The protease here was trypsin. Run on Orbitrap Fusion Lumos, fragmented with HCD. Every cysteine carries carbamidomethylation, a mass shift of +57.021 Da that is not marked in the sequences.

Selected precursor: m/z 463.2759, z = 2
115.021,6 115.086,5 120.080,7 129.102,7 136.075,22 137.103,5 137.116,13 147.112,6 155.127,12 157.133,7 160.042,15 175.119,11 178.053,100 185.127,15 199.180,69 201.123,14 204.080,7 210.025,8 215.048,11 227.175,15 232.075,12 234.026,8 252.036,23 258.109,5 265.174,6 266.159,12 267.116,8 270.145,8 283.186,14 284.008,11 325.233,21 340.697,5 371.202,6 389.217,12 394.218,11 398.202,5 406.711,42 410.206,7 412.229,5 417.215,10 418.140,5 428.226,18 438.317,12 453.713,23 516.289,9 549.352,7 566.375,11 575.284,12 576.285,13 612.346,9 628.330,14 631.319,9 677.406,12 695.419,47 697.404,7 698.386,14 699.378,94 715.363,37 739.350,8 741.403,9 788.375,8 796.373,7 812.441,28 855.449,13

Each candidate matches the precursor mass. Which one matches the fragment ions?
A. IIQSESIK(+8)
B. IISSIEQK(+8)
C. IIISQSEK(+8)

The answer is B, IISSIEQK(+8).

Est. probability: 99%
Matched peaks:
y1+: 155.127
y2+: 283.186
y3+: 412.229
y5+: 612.346
y6+: 699.378
b2+: 227.175
y1-H2O+: 137.116
y2-H2O+: 265.174
y2-NH3+: 266.159
y3-H2O+: 394.218
a2+: 199.180